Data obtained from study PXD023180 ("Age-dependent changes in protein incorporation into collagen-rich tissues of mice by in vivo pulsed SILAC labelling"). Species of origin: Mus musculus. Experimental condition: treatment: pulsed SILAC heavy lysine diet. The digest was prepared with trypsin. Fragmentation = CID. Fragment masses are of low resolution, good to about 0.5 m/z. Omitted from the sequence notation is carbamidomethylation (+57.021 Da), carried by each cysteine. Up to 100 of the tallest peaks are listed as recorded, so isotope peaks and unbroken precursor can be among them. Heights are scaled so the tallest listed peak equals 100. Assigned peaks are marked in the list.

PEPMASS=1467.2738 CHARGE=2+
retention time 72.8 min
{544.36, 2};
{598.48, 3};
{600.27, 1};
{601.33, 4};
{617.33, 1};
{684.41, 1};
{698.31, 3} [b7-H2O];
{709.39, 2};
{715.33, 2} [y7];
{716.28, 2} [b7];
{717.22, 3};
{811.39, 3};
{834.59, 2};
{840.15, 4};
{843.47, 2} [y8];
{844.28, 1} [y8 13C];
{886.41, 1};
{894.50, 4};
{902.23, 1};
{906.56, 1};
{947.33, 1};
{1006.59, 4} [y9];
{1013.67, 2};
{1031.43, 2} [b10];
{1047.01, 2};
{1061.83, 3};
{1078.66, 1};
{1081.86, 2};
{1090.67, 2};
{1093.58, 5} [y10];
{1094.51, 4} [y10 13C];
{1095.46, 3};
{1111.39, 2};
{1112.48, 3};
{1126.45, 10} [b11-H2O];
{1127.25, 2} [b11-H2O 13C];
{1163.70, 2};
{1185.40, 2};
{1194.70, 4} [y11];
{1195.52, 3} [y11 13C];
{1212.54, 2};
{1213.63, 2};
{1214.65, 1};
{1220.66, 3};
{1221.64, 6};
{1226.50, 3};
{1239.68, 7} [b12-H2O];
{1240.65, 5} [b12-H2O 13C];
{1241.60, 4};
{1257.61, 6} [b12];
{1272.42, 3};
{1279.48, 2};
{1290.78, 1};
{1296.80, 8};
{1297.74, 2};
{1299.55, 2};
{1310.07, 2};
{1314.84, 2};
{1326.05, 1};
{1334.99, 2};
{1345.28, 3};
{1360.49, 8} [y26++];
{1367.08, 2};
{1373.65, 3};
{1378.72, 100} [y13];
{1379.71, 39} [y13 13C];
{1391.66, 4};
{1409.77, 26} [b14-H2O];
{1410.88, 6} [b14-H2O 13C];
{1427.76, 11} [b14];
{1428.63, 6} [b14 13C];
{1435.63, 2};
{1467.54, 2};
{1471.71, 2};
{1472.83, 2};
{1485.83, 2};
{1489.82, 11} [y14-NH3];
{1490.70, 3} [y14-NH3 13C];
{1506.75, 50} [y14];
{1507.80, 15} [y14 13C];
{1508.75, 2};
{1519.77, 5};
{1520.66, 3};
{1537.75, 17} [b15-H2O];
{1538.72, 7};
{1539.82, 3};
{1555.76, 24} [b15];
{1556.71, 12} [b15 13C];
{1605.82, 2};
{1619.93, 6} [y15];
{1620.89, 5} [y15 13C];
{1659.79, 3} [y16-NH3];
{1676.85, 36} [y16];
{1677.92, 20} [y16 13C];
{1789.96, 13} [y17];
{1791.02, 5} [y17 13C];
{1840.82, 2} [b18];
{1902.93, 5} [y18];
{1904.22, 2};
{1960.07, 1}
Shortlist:
  TLTPDSTVTDILGLQPSTSYQVAVSALR, firm
Modified residues: none
Molecular formula: C128H213N33O45
Theoretical neutral mass: 2932.5393 Da
Matched intensity: 77%
Bonds covered: 13 of 27
Protein's organism: Mus musculus
Measured neutral mass: 2932.533 Da
Residues whose order the peaks leave open: T1-L2, T3-T7, V8-D10, P16-S17, V22-R28